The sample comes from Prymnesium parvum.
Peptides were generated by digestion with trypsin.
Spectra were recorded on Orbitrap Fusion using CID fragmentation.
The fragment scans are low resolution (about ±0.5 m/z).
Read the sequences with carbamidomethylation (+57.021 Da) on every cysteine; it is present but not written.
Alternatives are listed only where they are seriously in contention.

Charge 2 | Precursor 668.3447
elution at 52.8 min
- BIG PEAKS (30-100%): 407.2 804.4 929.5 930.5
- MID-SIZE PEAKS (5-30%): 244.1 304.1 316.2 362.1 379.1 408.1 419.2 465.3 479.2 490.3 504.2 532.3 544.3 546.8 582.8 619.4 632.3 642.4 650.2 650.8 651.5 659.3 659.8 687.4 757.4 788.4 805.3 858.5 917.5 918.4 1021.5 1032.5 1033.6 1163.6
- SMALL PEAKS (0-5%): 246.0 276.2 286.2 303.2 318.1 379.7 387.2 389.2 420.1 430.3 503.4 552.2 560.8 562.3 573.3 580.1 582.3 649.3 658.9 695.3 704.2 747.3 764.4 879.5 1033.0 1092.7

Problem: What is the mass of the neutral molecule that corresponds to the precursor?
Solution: 1334.675 Da, obtained as 2 × (m/z − 1.00728).

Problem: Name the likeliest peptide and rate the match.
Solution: TAAYPTVETVQR (secure, 99%)

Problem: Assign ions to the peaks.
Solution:
* 929.5 = y8
* 930.5 = y8 isotope
* 407.2 = b4
* 659.3 = p-18^2+
* 379.1 = a4
* 244.1 = b3
* 504.2 = b5
* 632.3 = y5
* 465.3 = y8^2+
* 546.8 = y9^2+
* 408.1 = b4 isotope
* 1163.6 = y10
* 704.2 = b7
* 503.4 = y4
* 582.3 = y10^2+
* 303.2 = y2
* 286.2 = y2-17
* 1092.7 = y9
* 389.2 = b4-18